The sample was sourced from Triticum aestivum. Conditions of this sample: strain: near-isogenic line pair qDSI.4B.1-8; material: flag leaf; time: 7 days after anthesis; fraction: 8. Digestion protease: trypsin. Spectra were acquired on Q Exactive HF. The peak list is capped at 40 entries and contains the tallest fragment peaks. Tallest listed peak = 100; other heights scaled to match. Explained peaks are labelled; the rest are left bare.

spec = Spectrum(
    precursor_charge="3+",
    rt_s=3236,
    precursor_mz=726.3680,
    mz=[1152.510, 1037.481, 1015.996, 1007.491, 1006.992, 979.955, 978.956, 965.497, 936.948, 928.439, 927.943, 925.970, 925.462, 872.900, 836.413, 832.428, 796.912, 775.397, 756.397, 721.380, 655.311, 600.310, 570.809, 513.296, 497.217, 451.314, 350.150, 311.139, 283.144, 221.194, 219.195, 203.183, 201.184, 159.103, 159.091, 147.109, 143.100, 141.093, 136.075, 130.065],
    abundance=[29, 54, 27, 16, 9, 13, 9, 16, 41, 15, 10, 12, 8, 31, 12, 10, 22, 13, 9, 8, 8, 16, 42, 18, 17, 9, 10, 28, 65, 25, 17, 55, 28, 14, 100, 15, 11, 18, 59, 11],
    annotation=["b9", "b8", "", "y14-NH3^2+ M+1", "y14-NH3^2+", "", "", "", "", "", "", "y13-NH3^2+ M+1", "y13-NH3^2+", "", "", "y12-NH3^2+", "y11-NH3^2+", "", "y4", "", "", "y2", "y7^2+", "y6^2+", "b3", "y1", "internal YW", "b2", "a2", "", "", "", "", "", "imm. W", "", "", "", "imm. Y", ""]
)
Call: FYWAPTRDDRIGVC[+45.9877]K[+304.2054]
Confidence in the match: 99%
Mods: methylthio (MMTS) blocking on C14 and an iTRAQ 8-plex tag on K15 | Molecular formula: C91[13C]7H149N26[15N]O25S2 | Calculated monoisotopic mass: 2176.0865 Da | Error: -2.0 ppm | Bonds covered: 7 of 14 | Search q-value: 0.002